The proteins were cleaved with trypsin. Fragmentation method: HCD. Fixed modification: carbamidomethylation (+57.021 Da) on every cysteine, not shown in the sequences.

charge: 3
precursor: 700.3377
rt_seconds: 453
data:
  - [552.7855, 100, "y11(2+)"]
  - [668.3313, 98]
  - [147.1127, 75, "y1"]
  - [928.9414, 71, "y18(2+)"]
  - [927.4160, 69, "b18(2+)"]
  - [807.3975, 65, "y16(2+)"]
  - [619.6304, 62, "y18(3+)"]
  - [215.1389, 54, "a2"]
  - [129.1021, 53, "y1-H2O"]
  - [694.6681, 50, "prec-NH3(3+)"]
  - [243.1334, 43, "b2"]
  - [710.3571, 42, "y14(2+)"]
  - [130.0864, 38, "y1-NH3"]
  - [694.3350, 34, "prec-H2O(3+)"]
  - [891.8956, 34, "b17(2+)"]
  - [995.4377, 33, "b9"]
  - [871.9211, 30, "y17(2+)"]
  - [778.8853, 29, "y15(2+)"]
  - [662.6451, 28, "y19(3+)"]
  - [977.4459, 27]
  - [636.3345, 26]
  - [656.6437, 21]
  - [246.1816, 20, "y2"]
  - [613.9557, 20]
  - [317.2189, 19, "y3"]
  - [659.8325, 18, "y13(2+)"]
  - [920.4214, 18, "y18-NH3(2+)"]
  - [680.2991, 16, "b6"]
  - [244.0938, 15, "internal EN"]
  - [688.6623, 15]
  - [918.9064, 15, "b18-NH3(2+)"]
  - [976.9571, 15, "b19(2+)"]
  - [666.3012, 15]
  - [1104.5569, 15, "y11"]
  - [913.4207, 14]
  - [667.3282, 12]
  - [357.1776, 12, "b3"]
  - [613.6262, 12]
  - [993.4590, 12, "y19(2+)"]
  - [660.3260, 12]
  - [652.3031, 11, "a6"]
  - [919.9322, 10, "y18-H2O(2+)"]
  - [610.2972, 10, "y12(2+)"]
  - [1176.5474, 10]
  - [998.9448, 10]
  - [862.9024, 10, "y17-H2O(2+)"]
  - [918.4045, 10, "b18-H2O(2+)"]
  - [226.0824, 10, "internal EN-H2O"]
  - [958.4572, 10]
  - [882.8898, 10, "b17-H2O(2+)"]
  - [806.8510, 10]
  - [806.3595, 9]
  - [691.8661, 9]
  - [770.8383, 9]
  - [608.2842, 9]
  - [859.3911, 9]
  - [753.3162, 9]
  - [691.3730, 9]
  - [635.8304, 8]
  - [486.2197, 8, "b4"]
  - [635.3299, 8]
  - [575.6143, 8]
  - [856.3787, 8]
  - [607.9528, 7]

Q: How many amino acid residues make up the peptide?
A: 20 amino acid residues.

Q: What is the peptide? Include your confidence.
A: LENEGHTVDGGTRGETEAVK (99%)